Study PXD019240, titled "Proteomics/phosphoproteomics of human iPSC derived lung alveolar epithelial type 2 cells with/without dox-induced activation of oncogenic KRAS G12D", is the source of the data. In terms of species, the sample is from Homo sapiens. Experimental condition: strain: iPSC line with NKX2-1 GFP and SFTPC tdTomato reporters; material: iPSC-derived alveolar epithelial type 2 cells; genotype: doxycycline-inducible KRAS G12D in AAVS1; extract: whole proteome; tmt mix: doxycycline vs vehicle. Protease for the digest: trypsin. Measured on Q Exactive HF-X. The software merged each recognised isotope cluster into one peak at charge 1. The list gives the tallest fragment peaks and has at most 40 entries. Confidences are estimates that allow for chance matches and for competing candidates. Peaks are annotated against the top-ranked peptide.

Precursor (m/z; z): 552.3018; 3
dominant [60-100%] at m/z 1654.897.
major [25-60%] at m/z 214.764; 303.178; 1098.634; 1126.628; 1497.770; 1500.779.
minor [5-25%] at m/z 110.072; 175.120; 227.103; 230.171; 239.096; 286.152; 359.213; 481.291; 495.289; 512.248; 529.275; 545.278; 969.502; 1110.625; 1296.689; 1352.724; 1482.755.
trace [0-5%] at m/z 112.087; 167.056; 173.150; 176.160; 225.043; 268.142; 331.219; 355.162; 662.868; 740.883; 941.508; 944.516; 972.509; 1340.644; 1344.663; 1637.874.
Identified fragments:
| m/z | ion |
|---|---|
| 1654.897 | precursor |
| 303.178 | y2 |
| 1126.628 | b6 |
| 1098.634 | a6 |
| 230.171 | intact tag |
| 175.120 | y1 |
| 545.278 | b3 |
| 1110.625 | y7 |
| 529.275 | y4 |
| 1352.724 | b8 |
| 495.289 | b5^2+ |
| 110.072 | immonium H |
| 286.152 | y2-NH3 |
| 359.213 | b1 |
| 1296.689 | y9 |
| 512.248 | y4-NH3 |
| 331.219 | a1 |
| 355.162 | internal PEQ |
| 112.087 | immonium R-NH3 |
Possible peptides: {"(tmt)-EADK(tmt)SHPEQR": 0.99}
Mods: a TMT 6/10/11-plex tag on the N-terminus and a TMT 6/10/11-plex tag on K4
Calculated mass: 1653.8840 Da
Error: -0.3 ppm
Intensity explained: 64%
Protein match: Na(+)/H(+) exchange regulatory cofactor NHE-RF1 (NHERF1, O14745)
Location: 139-148
Taxon: Homo sapiens